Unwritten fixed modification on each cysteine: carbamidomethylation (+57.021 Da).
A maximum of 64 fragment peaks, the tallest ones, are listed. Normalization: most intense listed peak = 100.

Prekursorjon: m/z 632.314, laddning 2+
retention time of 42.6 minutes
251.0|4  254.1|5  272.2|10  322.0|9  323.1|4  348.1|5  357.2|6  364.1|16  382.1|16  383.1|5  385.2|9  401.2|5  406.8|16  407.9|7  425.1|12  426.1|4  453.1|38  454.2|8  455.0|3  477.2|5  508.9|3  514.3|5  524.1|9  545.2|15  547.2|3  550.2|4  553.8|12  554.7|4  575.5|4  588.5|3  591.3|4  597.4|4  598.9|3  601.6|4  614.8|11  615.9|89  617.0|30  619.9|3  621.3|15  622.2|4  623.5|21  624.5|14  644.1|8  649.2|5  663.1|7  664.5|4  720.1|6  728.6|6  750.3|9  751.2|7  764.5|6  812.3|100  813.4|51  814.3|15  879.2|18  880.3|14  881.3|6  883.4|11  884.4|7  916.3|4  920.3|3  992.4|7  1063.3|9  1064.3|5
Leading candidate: LSAIESWENSK [90%]
Modified residues: none
Monoisotopic mass: 1262.6143 Da
Intensity explained: 15%
Backbone bonds with an ion: 6 of 10
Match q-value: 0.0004
Neutral mass: 1262.613 Da
Interpreted peaks:
y3: 348.1
y4: 477.2
y6: 750.3
y7: 879.2
y8: 992.4
y9: 1063.3
b3: 272.2
b4: 385.2
b5: 514.3
b8: 916.3
b3-18: 254.1
a4: 357.2
prec-18^2+: 623.5
y9 13C: 1064.3

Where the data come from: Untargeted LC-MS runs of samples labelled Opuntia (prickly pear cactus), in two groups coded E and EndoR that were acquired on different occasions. Proteolysis was carried out with trypsin. The technique used to fragment the peptides was CID. Fragment tolerance: 0.5 m/z.